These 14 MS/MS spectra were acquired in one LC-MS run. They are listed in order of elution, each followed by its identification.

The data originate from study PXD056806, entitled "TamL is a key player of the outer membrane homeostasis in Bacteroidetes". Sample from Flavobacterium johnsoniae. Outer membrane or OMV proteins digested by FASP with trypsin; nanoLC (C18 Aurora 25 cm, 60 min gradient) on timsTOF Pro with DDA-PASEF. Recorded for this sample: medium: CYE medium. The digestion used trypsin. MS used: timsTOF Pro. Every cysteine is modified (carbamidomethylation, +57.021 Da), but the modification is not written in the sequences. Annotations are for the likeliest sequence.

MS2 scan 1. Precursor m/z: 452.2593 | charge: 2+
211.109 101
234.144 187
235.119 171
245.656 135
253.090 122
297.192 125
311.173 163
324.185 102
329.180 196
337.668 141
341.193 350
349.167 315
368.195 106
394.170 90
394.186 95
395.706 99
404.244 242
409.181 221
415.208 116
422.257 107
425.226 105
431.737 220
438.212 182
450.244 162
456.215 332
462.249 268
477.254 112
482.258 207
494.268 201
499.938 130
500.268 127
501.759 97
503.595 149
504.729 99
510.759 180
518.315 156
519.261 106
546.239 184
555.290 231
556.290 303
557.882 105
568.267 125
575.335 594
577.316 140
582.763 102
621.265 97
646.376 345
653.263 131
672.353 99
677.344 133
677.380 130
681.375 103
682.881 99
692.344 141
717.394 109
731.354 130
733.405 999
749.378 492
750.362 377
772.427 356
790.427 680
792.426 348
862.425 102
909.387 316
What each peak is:
y2 234.144
b4-18 311.173
b4 329.180
y3 349.167
y4 462.249
y5 575.335
y6 646.376
y7 733.405
y8-18 772.427
y8 790.427
Possible peptides:
1. IGSALIDSK - 99%
Monoisotopic mass: 902.5073 Da
Backbone bonds with an ion: 7 of 8
Stretches of unproven order: S8-K9
Further peaks fit a co-eluting peptide: SKPHLNIGTIGHVDHGK (4+, m/z 453.24): y3 341.193, b4 450.244, y4 456.215, y6 692.344

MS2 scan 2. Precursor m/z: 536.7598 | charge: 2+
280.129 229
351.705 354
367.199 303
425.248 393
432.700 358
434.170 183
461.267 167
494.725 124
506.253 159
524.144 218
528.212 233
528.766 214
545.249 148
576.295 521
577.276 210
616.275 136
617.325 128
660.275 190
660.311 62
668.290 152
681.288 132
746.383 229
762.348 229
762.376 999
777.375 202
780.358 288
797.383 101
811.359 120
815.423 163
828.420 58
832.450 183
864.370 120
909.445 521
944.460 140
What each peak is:
y4 461.267
y5 576.295
y6 762.376
y7 909.445
Possible peptides:
1. YFWDDKAK - 99%
Monoisotopic mass: 1071.5025 Da
Backbone bonds with an ion: 4 of 7
Stretches of unproven order: D5-K8

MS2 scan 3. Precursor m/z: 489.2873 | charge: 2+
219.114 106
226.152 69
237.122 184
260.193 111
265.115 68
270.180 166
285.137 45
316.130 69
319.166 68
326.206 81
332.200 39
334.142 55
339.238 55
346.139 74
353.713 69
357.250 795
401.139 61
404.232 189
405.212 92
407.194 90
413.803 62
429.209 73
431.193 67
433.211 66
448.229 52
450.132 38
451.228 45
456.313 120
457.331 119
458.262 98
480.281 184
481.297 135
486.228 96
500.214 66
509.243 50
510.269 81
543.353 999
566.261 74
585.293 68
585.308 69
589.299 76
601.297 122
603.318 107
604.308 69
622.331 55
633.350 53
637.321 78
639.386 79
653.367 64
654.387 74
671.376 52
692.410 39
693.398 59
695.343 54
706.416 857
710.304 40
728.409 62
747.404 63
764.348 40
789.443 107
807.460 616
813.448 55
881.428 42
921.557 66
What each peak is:
y2 260.193
y3-18 339.238
y6^2 353.713
y3 357.250
y7^2 404.232
y4 456.313
precursor-18^2 480.281
y5 543.353
b6-18 603.318
y6 706.416
y7-18 789.443
y7 807.460
b8-18 813.448
Possible peptides:
1. GLTYSVPLK - 99%
Monoisotopic mass: 976.5593 Da
Backbone bonds with an ion: 6 of 8
Stretches of unproven order: G1-L2, L8-K9

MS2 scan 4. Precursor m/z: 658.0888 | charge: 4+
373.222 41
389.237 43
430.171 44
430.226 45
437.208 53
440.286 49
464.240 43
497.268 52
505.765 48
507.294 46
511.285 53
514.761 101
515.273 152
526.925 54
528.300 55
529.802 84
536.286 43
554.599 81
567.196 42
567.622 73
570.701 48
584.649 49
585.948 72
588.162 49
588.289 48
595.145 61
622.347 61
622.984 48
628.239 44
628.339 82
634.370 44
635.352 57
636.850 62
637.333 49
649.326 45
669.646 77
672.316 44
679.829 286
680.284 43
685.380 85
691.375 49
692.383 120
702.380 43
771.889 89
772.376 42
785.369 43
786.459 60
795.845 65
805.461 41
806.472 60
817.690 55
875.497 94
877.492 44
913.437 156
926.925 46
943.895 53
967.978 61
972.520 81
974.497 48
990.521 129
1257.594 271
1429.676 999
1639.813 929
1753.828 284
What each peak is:
y8^2 464.240
int. PIATN 497.268
y9-18^2 505.765
y9^2 514.761
y12^2 679.829
b7 691.375
y14^2 771.889
b8-18 786.459
b9 875.497
y17^2 913.437
b10-18 972.520
b10 990.521
y11 1257.594
y13 1429.676
y15 1639.813
Possible peptides:
1. FKTSGLGIADPIATNDTPEGRAQNR - 90%
Monoisotopic mass: 2628.3256 Da
Backbone bonds with an ion: 10 of 24
Stretches of unproven order: F1-G7, N15-D16, P18-R25

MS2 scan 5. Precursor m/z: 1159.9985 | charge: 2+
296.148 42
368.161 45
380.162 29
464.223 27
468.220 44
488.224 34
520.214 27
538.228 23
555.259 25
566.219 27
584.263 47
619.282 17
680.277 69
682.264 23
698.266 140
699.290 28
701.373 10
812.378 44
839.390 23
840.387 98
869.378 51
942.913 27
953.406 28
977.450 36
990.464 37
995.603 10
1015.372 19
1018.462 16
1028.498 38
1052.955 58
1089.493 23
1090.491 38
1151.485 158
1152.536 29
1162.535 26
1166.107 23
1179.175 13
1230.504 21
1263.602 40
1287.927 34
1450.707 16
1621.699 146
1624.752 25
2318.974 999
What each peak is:
int. YGF 368.161
y4 464.223
b5-17 566.219
b6-18 680.277
b6 698.266
y7 839.390
b9 953.406
y9 1089.493
precursor-17^2 1151.485
b11 1230.504
y14 1621.699
precursor 2318.974
Possible peptides:
1. TNYGFDPGTYNSYNNFAMSR - 90%
Monoisotopic mass: 2317.9698 Da
Backbone bonds with an ion: 5 of 19
Stretches of unproven order: T1-D6, P7-T9, Y10-N11, S12-Y13, N14-F16, A17-R20

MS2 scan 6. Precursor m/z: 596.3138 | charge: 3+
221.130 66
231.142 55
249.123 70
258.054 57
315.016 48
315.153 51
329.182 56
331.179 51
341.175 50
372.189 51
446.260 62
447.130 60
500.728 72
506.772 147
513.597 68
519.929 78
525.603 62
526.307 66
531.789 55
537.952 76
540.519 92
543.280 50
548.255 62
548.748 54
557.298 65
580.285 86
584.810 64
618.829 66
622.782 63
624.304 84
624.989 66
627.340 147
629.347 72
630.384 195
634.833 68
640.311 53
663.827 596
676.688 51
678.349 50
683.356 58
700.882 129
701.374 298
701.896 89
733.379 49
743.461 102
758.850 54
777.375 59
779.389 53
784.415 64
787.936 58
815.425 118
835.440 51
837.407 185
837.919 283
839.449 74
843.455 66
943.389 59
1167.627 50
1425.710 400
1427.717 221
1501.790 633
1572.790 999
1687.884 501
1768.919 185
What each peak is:
y4 446.260
int. CNDG 447.130
y6 630.384
y12^2 663.827
y7 743.461
y15^2 837.407
y13 1425.710
y14 1572.790
Possible peptides:
1. ITFVCNDGHLIADAIK - 90%
Monoisotopic mass: 1785.9084 Da
Backbone bonds with an ion: 7 of 15
Stretches of unproven order: C5-H9, I11-A12, D13-K16

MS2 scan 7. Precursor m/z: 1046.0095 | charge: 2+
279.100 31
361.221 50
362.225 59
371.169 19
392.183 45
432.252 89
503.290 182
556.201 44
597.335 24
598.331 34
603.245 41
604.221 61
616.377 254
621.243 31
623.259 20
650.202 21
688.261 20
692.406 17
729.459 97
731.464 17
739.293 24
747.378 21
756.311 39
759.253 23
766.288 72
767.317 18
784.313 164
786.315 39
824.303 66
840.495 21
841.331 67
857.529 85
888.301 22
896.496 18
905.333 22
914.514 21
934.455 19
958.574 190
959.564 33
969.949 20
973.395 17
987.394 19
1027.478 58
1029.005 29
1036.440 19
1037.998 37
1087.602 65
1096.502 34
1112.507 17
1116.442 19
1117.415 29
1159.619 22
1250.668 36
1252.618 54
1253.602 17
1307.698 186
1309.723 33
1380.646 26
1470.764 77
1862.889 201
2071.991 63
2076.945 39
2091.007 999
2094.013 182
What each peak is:
y3 361.221
b3 392.183
y4 432.252
y5 503.290
int. YDNY 556.201
b5-18 603.245
b5-17 604.221
y6 616.377
b5 621.243
y7 729.459
b6 784.313
b7-17 824.303
y8-17 840.495
b7 841.331
y8 857.529
y9 958.574
y10 1087.602
y11 1250.668
y12 1307.698
y13 1470.764
y16 1862.889
precursor 2091.007
Possible peptides:
1. EVYDNYGYETQILAASVR - 99%
Monoisotopic mass: 2089.9956 Da
Backbone bonds with an ion: 13 of 17
Stretches of unproven order: E1-V2, D4-N5, S16-R18

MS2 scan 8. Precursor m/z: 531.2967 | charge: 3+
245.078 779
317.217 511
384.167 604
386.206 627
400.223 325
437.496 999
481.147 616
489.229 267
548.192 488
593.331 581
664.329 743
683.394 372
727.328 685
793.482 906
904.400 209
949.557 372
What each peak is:
y3 317.217
b4 400.223
y7 793.482
y9 949.557
Possible peptides:
1. NVVSAGDVGYLISGIK - 90%
Monoisotopic mass: 1590.8617 Da
Backbone bonds with an ion: 4 of 15
Stretches of unproven order: N1-S4, A5-D7, V8-G9, Y10-S13, G14-K16

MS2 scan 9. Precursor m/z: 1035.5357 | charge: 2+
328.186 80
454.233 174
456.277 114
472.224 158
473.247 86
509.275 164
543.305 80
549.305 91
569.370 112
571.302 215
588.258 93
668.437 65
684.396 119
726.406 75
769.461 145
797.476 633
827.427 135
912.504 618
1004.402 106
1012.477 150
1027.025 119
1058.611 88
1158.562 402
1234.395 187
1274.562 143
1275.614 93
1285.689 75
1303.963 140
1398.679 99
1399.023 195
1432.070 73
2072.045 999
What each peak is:
int. DVI 328.186
b4-18 454.233
b5 571.302
b6 684.396
b7 797.476
b8 912.504
precursor-17^2 1027.025
y10 1158.562
b11 1285.689
Possible peptides:
1. VEKDVILDPYLGMFSTSR - 90%
Monoisotopic mass: 2069.0503 Da
Backbone bonds with an ion: 5 of 17
Stretches of unproven order: V1-V5, P9-L11, G12-R18

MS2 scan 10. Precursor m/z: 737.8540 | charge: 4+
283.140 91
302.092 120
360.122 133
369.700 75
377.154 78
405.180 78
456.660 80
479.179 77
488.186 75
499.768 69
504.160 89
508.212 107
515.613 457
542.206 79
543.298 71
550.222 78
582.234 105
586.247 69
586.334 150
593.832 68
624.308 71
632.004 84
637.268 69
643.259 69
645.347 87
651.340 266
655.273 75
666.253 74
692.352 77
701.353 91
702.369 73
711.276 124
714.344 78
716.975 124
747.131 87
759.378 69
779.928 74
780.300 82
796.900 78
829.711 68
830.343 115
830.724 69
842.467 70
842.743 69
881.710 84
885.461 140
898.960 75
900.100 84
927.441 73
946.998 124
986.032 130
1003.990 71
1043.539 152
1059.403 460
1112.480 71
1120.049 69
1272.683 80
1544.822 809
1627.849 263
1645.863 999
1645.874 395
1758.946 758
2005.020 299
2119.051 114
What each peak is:
b4 479.179
y8-18^2 499.768
y13^3 515.613
y10^2 593.832
b7 830.343
b9 1059.403
y13 1544.822
y14-18 1627.849
y14 1645.863
y15 1758.946
y17 2005.020
y18 2119.051
Possible peptides:
1. AYDEGFFNDMITPFNGLEKDNNLRK - 90%
Monoisotopic mass: 2947.3811 Da
Backbone bonds with an ion: 8 of 24
Stretches of unproven order: A1-E4, G5-F7, P13-N15, G16-K25

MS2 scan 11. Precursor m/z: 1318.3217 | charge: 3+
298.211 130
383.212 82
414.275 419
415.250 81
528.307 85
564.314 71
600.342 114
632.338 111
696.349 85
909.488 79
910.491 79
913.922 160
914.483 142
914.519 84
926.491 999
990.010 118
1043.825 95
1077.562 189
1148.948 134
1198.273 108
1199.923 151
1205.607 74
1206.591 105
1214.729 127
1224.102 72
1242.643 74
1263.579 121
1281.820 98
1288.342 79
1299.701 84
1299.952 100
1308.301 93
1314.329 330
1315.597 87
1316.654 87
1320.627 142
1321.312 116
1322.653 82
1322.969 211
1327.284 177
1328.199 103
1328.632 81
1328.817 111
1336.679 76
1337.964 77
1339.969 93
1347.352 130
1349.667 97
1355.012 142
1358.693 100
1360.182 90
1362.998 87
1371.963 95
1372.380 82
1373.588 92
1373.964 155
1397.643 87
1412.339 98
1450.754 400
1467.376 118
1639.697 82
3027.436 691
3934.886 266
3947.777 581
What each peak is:
int. LLA 298.211
y4 414.275
b4 415.250
y5 528.307
b6 600.342
y9 914.483
b9 926.491
y10 1077.562
y23^2 1205.607
b12 1299.701
y12-17 1336.679
y13 1450.754
y28 3027.436
Possible peptides:
1. STLLANPTQPIYDENGNFTGPTGNPLYYGDITNPIGK - 90%
Monoisotopic mass: 3951.9167 Da
Backbone bonds with an ion: 10 of 36
Stretches of unproven order: S1-L4, A5-N6, P7-Q9, P10-Y12, D13-E14, N15-N24, P25-Y27, G29-T32, P34-K37

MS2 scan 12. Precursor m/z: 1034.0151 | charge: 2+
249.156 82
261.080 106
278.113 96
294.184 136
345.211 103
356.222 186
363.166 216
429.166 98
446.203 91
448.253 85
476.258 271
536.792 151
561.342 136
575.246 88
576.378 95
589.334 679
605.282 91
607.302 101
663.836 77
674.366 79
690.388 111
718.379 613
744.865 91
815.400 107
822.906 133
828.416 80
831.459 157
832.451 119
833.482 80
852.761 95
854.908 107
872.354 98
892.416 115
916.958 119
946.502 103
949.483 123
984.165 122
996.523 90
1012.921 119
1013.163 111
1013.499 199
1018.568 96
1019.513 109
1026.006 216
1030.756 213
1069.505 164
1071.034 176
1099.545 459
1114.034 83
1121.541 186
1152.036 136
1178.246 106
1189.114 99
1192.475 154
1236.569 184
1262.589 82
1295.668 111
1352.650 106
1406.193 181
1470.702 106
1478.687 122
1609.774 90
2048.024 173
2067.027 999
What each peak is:
b3 363.166
a4 448.253
b4 476.258
a5 561.342
b5 589.334
b6 718.379
b7 831.459
y15^2 916.958
b8 946.502
y9 1121.541
y10 1236.569
y12 1478.687
precursor 2067.027
Possible peptides:
1. YAQLIEIDPSIEVFCNR - 90%
Monoisotopic mass: 2066.0143 Da
Backbone bonds with an ion: 7 of 16
Stretches of unproven order: Y1-A2, P9-R17

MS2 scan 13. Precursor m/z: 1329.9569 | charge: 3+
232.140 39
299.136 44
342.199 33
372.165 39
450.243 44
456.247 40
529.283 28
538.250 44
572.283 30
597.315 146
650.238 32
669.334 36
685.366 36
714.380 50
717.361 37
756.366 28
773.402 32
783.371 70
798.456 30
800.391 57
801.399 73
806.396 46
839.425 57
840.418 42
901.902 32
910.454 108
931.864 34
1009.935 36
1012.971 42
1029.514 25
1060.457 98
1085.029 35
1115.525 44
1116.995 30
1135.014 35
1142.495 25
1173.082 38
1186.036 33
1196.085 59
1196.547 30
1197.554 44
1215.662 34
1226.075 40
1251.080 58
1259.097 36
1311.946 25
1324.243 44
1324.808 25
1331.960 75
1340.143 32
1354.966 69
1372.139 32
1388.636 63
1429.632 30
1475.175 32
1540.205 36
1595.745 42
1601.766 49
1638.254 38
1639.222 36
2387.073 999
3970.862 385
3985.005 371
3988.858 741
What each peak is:
y2 232.140
b3 342.199
int. NAW 372.165
y4 450.243
b4 456.247
y5 597.315
b7-17 783.371
b7 800.391
y7 839.425
y17^2 901.902
y8 910.454
y19^2 1009.935
y20^2 1060.457
y21^2 1116.995
b11-17 1196.547
b11-17 M+1 1197.554
y12 1429.632
b15 1601.766
y32^2 1638.254
y23 2387.073
Possible peptides:
1. DILNAWSPTNTSSTLPGITSETGGTGDSWMANQFFAGR - 90%
Monoisotopic mass: 3986.8381 Da
Backbone bonds with an ion: 15 of 37
Stretches of unproven order: D1-L3, A5-W6, P8-L15, P16-G17, S20-E21, T22-G26, D27-M30, N32-Q33, F35-A36, G37-R38

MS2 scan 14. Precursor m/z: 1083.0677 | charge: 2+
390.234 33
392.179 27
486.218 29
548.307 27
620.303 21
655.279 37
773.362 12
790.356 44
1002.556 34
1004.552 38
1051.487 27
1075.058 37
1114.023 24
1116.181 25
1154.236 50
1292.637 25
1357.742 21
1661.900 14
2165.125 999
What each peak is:
y3 390.234
b3 392.179
b5 620.303
b7-18 790.356
y8 1002.556
y11 1357.742
precursor 2165.125
Possible peptides:
1. DYLIDSTLEILEQELDKK - 90%
Monoisotopic mass: 2164.1151 Da
Backbone bonds with an ion: 5 of 17
Stretches of unproven order: D1-L3, I4-D5, S6-T7, L8-I10, L11-L15, D16-K18